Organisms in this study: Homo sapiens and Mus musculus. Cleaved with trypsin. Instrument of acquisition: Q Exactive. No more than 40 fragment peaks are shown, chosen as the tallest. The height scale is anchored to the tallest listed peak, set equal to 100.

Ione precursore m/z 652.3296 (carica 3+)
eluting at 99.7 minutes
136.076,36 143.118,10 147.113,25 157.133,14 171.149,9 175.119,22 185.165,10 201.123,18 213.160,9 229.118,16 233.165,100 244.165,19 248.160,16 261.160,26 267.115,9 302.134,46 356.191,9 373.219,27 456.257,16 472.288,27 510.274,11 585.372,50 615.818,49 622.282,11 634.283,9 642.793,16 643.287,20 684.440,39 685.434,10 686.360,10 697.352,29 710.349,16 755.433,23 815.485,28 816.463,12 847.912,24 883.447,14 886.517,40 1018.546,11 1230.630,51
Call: FLSDVYPDGFKGHMLTK
Estimated confidence: 0.90
Mods: none; Intensity explained: 47%; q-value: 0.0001; Source protein: Propionyl-CoA carboxylase alpha chain, mitochondrial (PCCA, P05165); Position in protein: 503-519; Taxon: Homo sapiens; Precursor neutral mass: 1953.967 Da; Order not shown by the fragments: F1-L2, S3-V5, P7-D8, G9-K11, G12-L15
Peaks accounted for: Y immonium = 136.076, y1+ = 147.113, int LS = 201.123, a2+ = 233.165, y2+ = 248.160, b2+ = 261.160, int SDV = 302.134, y11++ = 615.818, y6+ = 686.360, y12++ = 697.352, y15++ = 847.912, y9+ = 1018.546, y11+ = 1230.630